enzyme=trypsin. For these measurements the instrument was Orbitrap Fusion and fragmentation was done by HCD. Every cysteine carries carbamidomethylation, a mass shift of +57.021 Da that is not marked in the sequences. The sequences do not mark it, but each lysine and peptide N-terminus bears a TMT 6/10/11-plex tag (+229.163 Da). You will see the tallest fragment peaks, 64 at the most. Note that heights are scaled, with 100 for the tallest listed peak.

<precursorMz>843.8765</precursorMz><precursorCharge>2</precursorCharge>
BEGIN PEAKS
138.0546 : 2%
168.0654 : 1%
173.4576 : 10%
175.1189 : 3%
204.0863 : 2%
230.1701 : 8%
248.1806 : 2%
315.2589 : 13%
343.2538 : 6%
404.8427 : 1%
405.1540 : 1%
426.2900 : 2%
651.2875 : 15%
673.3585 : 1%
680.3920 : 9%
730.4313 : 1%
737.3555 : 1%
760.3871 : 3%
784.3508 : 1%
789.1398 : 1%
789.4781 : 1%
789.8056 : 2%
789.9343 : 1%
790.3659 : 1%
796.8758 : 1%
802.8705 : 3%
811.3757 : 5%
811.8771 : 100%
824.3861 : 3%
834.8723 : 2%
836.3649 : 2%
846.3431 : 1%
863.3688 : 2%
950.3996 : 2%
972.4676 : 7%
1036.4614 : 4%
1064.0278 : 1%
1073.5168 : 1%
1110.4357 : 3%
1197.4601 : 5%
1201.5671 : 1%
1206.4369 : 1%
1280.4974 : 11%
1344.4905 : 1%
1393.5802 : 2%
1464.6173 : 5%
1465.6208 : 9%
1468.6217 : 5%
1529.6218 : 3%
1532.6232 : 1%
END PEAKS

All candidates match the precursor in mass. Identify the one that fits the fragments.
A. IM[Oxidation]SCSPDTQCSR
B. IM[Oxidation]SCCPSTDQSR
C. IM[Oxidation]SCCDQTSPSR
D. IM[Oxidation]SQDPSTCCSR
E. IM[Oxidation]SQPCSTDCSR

Option A, IM[Oxidation]SCSPDTQCSR.

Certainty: confident
Ions assigned:
175.1189 → y1
230.1701 → cleaved tag
315.2589 → a1
343.2538 → b1
405.1540 → y3-NH3
426.2900 → b2-CH4SO
651.2875 → y5
673.3585 → b4-CH4SO
737.3555 → b4
760.3871 → b5-CH4SO
811.8771 → parent-CH4SO(2+)
824.3861 → b5
834.8723 → parent-H2O(2+)
846.3431 → y7-NH3
863.3688 → y7
950.3996 → y8
972.4676 → b7-CH4SO
1036.4614 → b7
1073.5168 → b8-CH4SO
1110.4357 → y9
1197.4601 → y10
1201.5671 → b9-CH4SO
1280.4974 → y11-CH4SO
1344.4905 → y11